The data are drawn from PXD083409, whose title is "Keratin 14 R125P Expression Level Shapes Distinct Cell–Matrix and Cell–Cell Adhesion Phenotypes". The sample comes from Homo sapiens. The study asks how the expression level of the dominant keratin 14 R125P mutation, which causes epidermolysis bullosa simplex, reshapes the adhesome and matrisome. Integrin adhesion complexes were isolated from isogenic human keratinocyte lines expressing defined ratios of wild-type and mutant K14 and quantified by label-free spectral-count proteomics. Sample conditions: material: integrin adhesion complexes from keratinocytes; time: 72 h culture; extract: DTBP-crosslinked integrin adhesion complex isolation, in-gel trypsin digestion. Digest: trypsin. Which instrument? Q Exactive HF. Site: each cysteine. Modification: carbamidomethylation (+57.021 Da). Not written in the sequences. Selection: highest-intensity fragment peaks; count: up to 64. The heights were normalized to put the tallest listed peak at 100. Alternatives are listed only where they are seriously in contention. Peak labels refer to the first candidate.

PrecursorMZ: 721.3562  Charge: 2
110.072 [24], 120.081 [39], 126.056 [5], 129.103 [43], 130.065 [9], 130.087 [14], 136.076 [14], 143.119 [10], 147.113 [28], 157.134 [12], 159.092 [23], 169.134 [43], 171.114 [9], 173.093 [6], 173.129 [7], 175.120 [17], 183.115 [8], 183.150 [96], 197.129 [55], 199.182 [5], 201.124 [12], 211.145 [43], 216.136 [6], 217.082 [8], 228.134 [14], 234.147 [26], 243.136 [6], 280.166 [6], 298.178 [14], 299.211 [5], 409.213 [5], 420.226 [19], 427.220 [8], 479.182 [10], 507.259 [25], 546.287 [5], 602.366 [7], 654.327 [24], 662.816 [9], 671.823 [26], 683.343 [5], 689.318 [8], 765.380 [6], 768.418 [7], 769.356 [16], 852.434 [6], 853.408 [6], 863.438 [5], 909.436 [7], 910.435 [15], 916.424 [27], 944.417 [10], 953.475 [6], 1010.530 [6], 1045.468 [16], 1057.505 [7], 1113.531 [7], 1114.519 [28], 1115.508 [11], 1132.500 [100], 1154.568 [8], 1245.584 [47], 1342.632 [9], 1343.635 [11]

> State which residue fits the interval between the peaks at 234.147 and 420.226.
The gap comes to 186.079. The residue that fits is tryptophan (W), residue mass 186.079.

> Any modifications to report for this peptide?
No.

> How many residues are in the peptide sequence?
The peptide is 12 residues long.

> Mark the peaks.
120.081 (F immonium), 129.103 (y1-18), 130.087 (y1-17), 147.113 (y1), 159.092 (W immonium), 169.134 (a2), 173.129 (int(LS-28)), 183.115 (int(LS-18)), 183.150 (int(PL-28)), 197.129 (b2), 201.124 (int(LS)), 211.145 (int(PL)), 216.136 (y2-18), 217.082 (int(SE)), 234.147 (y2), 280.166 (int(PLS-18)), 298.178 (int(PLS)), 420.226 (y3), 427.220 (int(PLSE)), 479.182 (int(SEFD)), 507.259 (y4), 654.327 (y5), 662.816 (y11-18(2+)), 671.823 (y11(2+)), 689.318 (int(PLSEFD)), 769.356 (y6), 916.424 (y7), 1045.468 (y8), 1132.500 (y9), 1245.584 (y10), 1342.632 (y11), 1343.635 (y11 M+1)

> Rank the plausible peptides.
VPLSEFDFSWSK (99%)

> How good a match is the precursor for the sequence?
The calculated value is m/z 721.3535, and the resulting error is +3.7 ppm.

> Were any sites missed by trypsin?
It has none.

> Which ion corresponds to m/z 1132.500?
The peak at m/z 1132.500 is assigned to y9, which represents the last 9 residues (SEFDFSWSK), charge 1+.